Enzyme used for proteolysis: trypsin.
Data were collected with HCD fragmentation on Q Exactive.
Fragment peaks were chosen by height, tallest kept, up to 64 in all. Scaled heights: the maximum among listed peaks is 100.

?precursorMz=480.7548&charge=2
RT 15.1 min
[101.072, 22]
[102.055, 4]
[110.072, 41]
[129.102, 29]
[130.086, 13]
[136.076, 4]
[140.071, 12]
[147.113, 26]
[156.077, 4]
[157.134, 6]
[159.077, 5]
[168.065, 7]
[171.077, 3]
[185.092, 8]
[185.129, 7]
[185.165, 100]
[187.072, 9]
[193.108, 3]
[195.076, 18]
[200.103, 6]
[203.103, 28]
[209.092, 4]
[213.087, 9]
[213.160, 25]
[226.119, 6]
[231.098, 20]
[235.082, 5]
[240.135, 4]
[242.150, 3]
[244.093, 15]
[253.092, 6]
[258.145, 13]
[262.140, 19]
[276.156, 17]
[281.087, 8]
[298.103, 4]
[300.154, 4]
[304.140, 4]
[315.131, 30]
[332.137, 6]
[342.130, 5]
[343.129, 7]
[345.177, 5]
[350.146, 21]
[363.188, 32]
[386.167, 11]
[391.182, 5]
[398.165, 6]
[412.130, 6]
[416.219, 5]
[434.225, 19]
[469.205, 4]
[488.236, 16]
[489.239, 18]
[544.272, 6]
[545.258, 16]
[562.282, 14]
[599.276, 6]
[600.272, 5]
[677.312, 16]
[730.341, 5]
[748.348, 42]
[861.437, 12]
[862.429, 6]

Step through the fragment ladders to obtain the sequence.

Precursor (2+) at m/z 480.7548: neutral mass 959.495 Da.

y series read C-terminus first; origin at water plus a proton (19.018):
y1 147.113: +128.095 = K
y2 262.140: +115.027 = D
y3 363.188: +101.048 = T
y4 434.225: +71.037 = A
y5 562.282: +128.057 = Q
y6 677.312: +115.030 = D
y7 748.348: +71.036 = A
y8 861.437: +113.089 = L/I
MH+ minus the last y ion: 99.07 = V

VLADQATDK is the matched peptide, and its calculated mass is 959.492 Da. Telling L from I takes more than these masses.

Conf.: 0.99
What each peak is: 147.113 = y1; 262.140 = y2; 363.188 = y3; 434.225 = y4; 562.282 = y5; 677.312 = y6; 748.348 = y7; 861.437 = y8; 213.160 = b2; 129.102 = y1-H2O; 130.086 = y1-NH3; 345.177 = y3-H2O; 416.219 = y4-H2O; 544.272 = y5-H2O; 545.258 = y5-NH3; 730.341 = y7-H2O; 185.165 = a2; 157.134 = internal LA-CO; 159.077 = internal AD-CO; 185.129 = internal LA; 187.072 = internal AD; 200.103 = internal QA; 244.093 = internal DQ; 300.154 = internal LAD; 315.131 = internal ADQ; 386.167 = internal ADQA; 101.072 = Q immonium